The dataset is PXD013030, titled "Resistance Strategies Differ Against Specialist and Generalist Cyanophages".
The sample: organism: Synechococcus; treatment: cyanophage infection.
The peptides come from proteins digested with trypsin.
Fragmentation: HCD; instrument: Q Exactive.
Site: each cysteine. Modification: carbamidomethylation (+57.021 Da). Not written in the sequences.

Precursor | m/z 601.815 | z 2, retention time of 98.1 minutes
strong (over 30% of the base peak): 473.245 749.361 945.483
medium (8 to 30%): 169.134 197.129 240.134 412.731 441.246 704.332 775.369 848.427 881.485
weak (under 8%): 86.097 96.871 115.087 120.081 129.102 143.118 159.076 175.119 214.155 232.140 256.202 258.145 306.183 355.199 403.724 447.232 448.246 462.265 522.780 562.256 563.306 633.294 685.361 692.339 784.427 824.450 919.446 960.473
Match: ASVPVGEAM[Oxidation]LGR
Match probability: 99%
Not ruled out: nothing close
Modifications: oxidation on M9; Elemental formula: C50H87N15O17S; Calculated mass: 1201.6125 Da; Intensity explained: 77%; Cleavages seen: 7 of 11; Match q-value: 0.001; Order not shown by the fragments: A1-S2, E7-L10
Peak assignments:
86.097 immonium L/I
159.076 b2
169.134 VP-CO internal
175.119 y1
197.129 VP internal
232.140 y2
240.134 b3-H2O
258.145 b3
355.199 b4
441.246 y9-CH4SO++
473.245 y9++
522.780 y10++
685.361 y7-CH4SO
692.339 y6
749.361 y7
784.427 y8-CH4SO
848.427 y8
881.485 y9-CH4SO
945.483 y9